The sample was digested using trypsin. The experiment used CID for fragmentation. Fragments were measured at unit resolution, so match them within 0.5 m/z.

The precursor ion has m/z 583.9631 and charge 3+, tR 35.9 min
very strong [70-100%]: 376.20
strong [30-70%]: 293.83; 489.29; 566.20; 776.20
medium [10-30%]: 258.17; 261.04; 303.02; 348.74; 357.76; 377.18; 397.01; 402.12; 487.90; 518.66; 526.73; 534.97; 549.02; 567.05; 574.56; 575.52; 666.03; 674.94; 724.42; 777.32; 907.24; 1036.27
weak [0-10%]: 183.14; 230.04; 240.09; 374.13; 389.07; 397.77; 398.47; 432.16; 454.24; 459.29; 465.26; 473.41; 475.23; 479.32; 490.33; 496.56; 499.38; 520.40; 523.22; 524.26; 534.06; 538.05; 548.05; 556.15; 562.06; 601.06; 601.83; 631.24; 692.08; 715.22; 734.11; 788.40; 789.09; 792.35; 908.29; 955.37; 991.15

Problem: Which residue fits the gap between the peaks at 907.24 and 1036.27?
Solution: gap=129.03; residue=glutamate (E); residue mass=129.04

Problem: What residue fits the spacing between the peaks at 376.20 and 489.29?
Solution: The match is leucine or isoleucine (L/I): gap 113.09, residue mass 113.08.

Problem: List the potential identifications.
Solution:
  [+42.0106]-MEVM[+15.9949]NLMEQPIK[+229.1629] [0.99]

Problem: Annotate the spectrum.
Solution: y3^2 293.83, b2 303.02, y4^2 357.76, a3 374.13, y1 376.20, y1 isotope 377.18, b3 402.12, b7^2 454.24, y6^2 487.90, y2 489.29, y2 isotope 490.33, b8^2 518.66, b4 549.02, b10^2 631.24, y9^2 674.94, y10^2 724.42, b6 776.20, b6 isotope 777.32, y11^2 789.09, b7 907.24, b7 isotope 908.29, b8 1036.27

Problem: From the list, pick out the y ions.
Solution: y1, y2, y3, y4, y6, y9, y10 and y11.

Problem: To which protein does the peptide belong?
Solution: Junction plakoglobin (JUP, P14923), residues 1 to 12.